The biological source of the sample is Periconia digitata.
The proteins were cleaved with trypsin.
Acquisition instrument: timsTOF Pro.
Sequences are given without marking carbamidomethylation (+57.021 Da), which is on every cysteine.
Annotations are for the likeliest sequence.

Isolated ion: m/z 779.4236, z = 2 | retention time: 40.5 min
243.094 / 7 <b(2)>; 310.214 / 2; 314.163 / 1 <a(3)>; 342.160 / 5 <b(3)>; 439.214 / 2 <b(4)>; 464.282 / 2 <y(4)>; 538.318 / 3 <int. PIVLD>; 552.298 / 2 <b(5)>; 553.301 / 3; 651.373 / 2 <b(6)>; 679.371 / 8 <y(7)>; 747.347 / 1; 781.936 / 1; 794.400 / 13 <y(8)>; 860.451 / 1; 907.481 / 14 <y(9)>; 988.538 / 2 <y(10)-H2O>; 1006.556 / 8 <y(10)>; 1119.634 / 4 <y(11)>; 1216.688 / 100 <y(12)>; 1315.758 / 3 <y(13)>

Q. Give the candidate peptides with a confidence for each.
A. (ac)-AEVPIVLDGGTGFLK [99%]